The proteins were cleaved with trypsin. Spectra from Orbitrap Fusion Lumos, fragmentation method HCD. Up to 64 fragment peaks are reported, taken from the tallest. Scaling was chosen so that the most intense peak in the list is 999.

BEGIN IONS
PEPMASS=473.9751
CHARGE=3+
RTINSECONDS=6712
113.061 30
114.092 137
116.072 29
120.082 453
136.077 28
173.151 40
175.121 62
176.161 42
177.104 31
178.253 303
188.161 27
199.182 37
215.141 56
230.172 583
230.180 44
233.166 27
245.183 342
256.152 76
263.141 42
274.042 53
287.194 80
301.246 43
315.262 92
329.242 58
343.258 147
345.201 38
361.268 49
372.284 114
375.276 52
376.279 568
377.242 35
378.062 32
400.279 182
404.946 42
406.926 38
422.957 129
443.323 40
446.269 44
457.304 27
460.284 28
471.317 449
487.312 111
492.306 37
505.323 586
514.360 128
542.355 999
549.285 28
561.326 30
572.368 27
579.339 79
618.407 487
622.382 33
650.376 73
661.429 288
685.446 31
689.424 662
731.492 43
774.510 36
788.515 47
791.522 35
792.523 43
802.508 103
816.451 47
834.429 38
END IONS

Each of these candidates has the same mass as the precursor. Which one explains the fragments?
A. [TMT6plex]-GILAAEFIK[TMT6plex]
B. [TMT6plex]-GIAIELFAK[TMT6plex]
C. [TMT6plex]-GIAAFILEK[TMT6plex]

Candidate C: [TMT6plex]-GIAAFILEK[TMT6plex]. Matched b and y ions stand at 4 for A, 4 for B and 10 for C.

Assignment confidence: very strong, 99%
Explained peaks: 120.082 = immonium F | 230.172 = whole tag | 287.194 = b1 | 372.284 = a2 | 376.279 = y1 | 400.279 = b2 | 443.323 = a3 | 471.317 = b3 | 487.312 = y2-H2O | 505.323 = y2 | 514.360 = a4 | 542.355 = b4 | 618.407 = y3 | 661.429 = a5 | 689.424 = b5 | 731.492 = y4 | 774.510 = a6 | 802.508 = b6